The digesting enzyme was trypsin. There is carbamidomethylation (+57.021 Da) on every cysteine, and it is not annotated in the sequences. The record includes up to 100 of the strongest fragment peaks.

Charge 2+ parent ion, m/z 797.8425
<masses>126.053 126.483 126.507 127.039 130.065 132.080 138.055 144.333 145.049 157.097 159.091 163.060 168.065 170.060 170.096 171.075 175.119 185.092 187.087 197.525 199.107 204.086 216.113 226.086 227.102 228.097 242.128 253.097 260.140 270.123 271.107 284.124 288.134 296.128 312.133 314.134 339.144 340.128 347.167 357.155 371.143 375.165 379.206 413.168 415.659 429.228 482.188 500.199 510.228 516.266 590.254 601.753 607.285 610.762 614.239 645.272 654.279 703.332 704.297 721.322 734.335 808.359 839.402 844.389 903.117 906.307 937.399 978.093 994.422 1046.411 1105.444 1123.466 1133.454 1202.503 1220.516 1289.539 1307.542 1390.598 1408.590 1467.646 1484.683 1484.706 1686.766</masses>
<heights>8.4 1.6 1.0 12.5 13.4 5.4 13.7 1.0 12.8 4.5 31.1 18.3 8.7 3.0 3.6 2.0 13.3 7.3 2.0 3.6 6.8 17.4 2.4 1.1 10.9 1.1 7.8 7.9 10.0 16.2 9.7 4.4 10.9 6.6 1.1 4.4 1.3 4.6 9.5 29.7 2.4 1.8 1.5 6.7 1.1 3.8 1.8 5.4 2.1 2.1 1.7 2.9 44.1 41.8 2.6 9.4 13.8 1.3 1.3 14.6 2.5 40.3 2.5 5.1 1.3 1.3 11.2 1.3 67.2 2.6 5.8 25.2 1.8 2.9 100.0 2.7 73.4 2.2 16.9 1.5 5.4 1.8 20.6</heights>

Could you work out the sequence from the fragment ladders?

The 2+ precursor ion, m/z 797.8425, has neutral mass 1593.670 Da.

y-ion series, C-terminus onward, starting at 19.018 (water plus a proton):
y1 175.119: +156.101 = R
y3 347.167: +172.048 = a mass that would fit D + G
y4 510.228: +163.061 = Y
y5 607.285: +97.057 = P
y6 721.322: +114.037 = N
y7 808.359: +87.037 = S
y8 937.399: +129.040 = E
y9 994.422: +57.023 = G
y10 1123.466: +129.044 = E
y11 1220.516: +97.050 = P
y12 1307.542: +87.026 = S
y13 1408.590: +101.048 = T
From the final y ion to the full peptide (MH+): 186.09 = W

b series from the N-terminal end, starting value H+ (1.007):
b2 288.134: +287.127 = a mass that would fit M + R, or T + W
b3 375.165: +87.031 = S

From these steps alone: WTSPEGESNPY[172.048]R.

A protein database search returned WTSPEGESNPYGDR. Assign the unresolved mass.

- GD: calculated 172.048, observed 172.048
Calculated mass 1593.670 Da; observed 1593.670 Da.

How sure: 99%
Annotated peaks: 1220.516 (y11), 1307.542 (y12), 994.422 (y9), 607.285 (y5), 610.762 (y11²⁺), 808.359 (y7), 159.091 (imm. W), 357.155 (b3-H2O), 1123.466 (y10), 1408.590 (y13), 270.123 (b2-H2O), 721.322 (y6), 654.279 (y12²⁺), 175.119 (y1), 937.399 (y8), 227.102 (internal PE), 288.134 (b2), 260.140 (a2), 347.167 (y3), 645.272 (y12-H2O²⁺), 185.092 (internal SP), 199.107 (internal PE-CO), 413.168 (internal PEGE), 1105.444 (y10-H2O), 500.199 (internal PEGES), 157.097 (internal SP-CO), 314.134 (internal SPE), 284.124 (internal PEG), 1202.503 (y11-H2O), 601.753 (y11-H2O²⁺), 1289.539 (y12-H2O), 614.239 (internal PEGESN), 1390.598 (y13-H2O), 510.228 (y4), 375.165 (b3), 590.254 (y5-NH3), 704.297 (y6-NH3)